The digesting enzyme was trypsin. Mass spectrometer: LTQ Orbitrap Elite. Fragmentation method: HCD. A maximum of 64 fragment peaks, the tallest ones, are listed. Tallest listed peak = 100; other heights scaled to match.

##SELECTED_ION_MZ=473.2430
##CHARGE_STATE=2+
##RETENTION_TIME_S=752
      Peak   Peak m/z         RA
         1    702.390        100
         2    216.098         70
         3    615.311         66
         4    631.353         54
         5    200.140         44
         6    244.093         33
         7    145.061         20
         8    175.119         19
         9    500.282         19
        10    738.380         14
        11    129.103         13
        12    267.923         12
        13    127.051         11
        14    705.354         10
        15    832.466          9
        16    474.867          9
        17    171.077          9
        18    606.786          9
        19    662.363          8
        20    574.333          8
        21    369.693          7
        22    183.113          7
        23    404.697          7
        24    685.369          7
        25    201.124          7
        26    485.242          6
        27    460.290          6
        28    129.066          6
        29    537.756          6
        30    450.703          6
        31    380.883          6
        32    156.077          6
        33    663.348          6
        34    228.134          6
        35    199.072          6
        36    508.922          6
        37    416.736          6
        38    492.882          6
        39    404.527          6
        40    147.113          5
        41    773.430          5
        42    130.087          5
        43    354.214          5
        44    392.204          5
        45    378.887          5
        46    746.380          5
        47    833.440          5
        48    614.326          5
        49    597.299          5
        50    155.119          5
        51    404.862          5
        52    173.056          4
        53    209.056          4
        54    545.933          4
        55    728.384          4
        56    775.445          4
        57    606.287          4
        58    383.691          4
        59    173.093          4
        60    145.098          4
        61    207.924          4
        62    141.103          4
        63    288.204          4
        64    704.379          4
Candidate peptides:
1) (cam)-DAAGNTALR: favoured
2) D(cam)AAGNTALR: outside chance
Precursor neutral mass: 944.471 Da
Fragment ions, taking the likeliest candidate:
175.119	y1
288.204	y2
460.290	y4
574.333	y5
631.353	y6
702.390	y7
773.430	y8
173.056	b1
244.093	b2
614.326	y6-NH3
685.369	y7-NH3
145.061	a1
216.098	a2
129.066	int. AG
145.098	int. TA-CO
173.093	int. TA